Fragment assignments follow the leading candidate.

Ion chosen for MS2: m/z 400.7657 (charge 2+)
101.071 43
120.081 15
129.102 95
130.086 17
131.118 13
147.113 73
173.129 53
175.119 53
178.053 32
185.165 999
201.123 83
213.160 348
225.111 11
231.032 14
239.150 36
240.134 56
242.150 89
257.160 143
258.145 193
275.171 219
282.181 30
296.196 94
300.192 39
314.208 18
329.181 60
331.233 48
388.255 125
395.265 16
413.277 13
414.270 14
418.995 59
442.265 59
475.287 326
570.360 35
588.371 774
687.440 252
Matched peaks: 147.113 = y1, 275.171 = y2, 388.255 = y3, 475.287 = y4, 588.371 = y5, 687.440 = y6, 213.160 = b2, 413.277 = b4, 129.102 = y1-H2O, 130.086 = y1-NH3, 257.160 = y2-H2O, 258.145 = y2-NH3, 570.360 = y5-H2O, 395.265 = b4-H2O, 185.165 = a2, 173.129 = internal-IS-CO, 201.123 = internal-IS, 242.150 = internal-IQ, 282.181 = internal-VIS-H2O, 296.196 = internal-ISI-H2O, 300.192 = internal-VIS, 314.208 = internal-ISI, 329.181 = internal-SIQ, 442.265 = internal-ISIQ, 101.071 = immonium Q
Proposed peptides:
  IVISIQK, 0.99
Mods: none; Chemical formula: C37H69N9O10; Precursor error: +0.1 ppm; Share of listed intensity explained: 92%; Cleavages seen: 6 of 6; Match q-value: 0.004; Observed mass: 799.517 Da; Order taken from the database: none

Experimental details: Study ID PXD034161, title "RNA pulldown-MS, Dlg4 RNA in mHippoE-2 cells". The sample material stems from Mus musculus. Sample conditions: strain: mHippoE-2; material: hippocampal cell line lysate; extract: RNA pulldown, streptavidin-agarose, biotin elution. The peptides come from proteins digested with trypsin. The measurements were made on Q Exactive HF.